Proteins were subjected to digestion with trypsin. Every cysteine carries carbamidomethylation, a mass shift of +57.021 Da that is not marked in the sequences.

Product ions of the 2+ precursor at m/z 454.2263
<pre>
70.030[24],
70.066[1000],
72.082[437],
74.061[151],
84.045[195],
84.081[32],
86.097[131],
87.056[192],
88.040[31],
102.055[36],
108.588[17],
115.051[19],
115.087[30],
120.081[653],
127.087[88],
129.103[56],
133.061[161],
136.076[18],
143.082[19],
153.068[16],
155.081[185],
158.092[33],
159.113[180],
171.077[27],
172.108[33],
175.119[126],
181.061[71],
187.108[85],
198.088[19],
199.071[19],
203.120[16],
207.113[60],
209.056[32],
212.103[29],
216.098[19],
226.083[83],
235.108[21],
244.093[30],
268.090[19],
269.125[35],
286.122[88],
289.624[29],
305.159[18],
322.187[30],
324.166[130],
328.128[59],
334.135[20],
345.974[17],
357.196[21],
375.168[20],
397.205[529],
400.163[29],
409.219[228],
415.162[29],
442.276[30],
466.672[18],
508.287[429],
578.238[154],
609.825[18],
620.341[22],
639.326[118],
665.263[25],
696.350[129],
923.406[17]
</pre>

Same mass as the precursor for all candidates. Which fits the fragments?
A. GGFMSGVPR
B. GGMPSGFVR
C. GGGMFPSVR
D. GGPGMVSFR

D. The counts of b and y ions that match are 3 for A, 3 for B, 3 for C and 11 for D.

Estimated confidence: almost certain, 99%
Fragment annotation: 175.119: y1, 322.187: y2, 409.219: y3, 508.287: y4, 639.326: y5, 696.350: y6, 397.205: y7^2+, 115.051: b2, 212.103: b3, 269.125: b4, 400.163: b5, 158.092: y1-NH3, 305.159: y2-NH3, 87.056: a2, 127.087: internal-GP-CO, 155.081: internal-GP, 159.113: internal-VS-CO, 187.108: internal-VS, 207.113: internal-SF-CO, 235.108: internal-SF, 286.122: internal-PGM, 375.168: internal-GMVS, 70.066: imm P, 72.082: imm V, 120.081: imm F